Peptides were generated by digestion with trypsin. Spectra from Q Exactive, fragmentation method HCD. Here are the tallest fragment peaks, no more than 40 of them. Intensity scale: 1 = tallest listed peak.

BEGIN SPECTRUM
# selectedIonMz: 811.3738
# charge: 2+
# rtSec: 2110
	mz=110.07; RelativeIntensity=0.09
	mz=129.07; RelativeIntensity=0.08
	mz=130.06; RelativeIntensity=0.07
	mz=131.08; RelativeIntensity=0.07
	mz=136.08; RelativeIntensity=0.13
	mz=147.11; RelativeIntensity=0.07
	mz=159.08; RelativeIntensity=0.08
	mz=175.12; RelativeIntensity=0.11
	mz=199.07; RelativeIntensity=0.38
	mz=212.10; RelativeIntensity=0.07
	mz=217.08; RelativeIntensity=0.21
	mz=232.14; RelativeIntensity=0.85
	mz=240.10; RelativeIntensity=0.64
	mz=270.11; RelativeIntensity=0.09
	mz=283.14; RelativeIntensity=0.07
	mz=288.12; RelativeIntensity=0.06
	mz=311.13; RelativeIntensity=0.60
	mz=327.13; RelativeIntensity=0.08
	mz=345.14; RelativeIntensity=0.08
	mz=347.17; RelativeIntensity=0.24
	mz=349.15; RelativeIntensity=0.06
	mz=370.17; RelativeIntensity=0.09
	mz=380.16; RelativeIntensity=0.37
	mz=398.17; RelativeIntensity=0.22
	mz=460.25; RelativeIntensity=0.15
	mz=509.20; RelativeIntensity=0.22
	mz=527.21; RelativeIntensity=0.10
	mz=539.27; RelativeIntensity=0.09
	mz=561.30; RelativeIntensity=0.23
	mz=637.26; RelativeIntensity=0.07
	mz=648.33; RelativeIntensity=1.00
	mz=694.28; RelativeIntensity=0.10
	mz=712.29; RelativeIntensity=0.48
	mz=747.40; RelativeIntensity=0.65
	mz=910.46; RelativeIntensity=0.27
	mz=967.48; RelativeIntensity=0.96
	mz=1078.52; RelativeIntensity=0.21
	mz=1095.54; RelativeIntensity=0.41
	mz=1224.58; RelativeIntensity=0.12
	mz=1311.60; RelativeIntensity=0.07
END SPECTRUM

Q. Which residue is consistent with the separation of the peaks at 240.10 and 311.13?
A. Measured gap 71.03 versus residue mass 71.04: a match to alanine (A).

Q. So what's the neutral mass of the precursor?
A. 1620.733 Da. Working: subtract the proton mass 1.00728 from the m/z, then multiply by 2.

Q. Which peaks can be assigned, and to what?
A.
648.33  y6
967.48  y9
232.14  y2
747.40  y7
240.10  b2
311.13  b3
712.29  b7
1095.54  y10
199.07  int. SE-H2O
380.16  b4-H2O
910.46  y8
347.17  y3
561.30  y5
509.20  b5-H2O
398.17  b4
1078.52  y10-NH3
217.08  int. SE
460.25  y4
136.08  imm. Y
1224.58  y11
175.12  y1
527.21  b5
694.28  b7-H2O
270.11  int. ASE-H2O
370.17  a4
539.27  y10-H2O++
327.13  int. SEQ-H2O
159.08  int. AS
345.14  int. SEQ
283.14  a3
131.08  int. AS-CO
212.10  a2
1311.60  y12
637.26  b6-H2O
349.15  int. QGY
288.12  int. ASE

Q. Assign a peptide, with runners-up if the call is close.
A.
  [Gln->pyro-Glu]-QQASEQGYVSTLDGR	99%

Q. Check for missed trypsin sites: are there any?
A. Zero.